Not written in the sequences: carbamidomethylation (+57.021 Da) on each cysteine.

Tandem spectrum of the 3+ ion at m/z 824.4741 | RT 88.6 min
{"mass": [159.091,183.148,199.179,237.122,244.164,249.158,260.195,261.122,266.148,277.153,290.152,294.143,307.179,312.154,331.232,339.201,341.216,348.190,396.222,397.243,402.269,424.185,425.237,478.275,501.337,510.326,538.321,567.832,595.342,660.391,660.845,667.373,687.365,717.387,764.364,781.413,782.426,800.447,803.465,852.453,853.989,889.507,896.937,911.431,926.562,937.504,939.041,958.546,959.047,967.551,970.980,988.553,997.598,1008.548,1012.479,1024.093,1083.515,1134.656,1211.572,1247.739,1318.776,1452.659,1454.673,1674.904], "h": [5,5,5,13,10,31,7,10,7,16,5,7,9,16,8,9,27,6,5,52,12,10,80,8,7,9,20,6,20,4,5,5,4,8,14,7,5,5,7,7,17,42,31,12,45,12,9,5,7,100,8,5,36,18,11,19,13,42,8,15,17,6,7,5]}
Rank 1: (pyro)-QSLLIGVATSSLALHAPSQIVAAIK, probability 99%
Chemical formula: C112H191N29O33 | Matched intensity: 64% | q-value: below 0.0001
Interpreted peaks:
260.195,y2
331.232,y3
402.269,y4
501.337,y5
926.562,y9
997.598,y10
1134.656,y11
567.832,y11++
1247.739,y12
1318.776,y13
803.465,y16++
853.989,y17++
889.507,y18++
939.041,y19++
967.551,y20++
1024.093,y21++
312.154,b3
425.237,b4
538.321,b5
595.342,b6
958.546,y20-H2O++
959.047,y20-NH3++
294.143,b3-H2O
397.243,a4
510.326,a5
341.216,QIV internal

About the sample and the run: Proteolysis was carried out with trypsin. Spectra were acquired by HCD fragmentation; the instrument was Orbitrap Fusion Lumos.